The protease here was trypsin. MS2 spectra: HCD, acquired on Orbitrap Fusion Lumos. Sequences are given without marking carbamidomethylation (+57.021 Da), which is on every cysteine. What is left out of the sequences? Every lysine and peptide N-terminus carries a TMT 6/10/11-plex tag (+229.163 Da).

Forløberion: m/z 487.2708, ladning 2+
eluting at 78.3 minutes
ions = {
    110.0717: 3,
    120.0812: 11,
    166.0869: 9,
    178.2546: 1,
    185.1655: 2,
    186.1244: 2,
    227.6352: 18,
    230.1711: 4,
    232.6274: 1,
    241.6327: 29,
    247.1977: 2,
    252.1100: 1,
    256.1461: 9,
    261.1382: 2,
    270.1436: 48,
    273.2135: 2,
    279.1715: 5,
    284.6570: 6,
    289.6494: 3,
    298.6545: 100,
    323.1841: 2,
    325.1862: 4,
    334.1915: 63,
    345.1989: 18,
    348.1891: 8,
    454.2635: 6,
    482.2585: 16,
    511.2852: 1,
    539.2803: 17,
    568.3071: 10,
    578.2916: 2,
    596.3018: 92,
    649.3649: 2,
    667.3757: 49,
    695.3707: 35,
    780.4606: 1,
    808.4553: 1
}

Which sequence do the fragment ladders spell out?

The uncharged mass of the precursor at m/z 487.2708 (2+) is 972.527 Da.

Reading from the N-terminal end, the b series starts at a proton (1.007):
b1 345.1989: +344.1916 = D with the terminal +229.16
b2 482.2585: +137.0596 = H
b3 539.2803: +57.0218 = G
b4 596.3018: +57.0215 = G
b5 695.3707: +99.0689 = V
b6 808.4553: +113.0846 = L/I
Whole peptide (MH+, less water) minus the last b ion: 147.07 = F

Matched peptide: DHGGVIF. Calculated mass: 972.523 Da. The mass differences alone cannot distinguish L from I.

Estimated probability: 0.99
Fragment ions:
m/z 110.0717: imm H
m/z 120.0812: imm F
m/z 166.0869: y1
m/z 230.1711: cleaved tag
m/z 252.1100: internal HGG
m/z 279.1715: y2
m/z 289.6494: b4-H2O++
m/z 298.6545: b4++
m/z 345.1989: b1
m/z 348.1891: b5++
m/z 454.2635: a2
m/z 482.2585: b2
m/z 511.2852: a3
m/z 539.2803: b3
m/z 568.3071: a4
m/z 578.2916: b4-H2O
m/z 596.3018: b4
m/z 667.3757: a5
m/z 695.3707: b5
m/z 780.4606: a6
m/z 808.4553: b6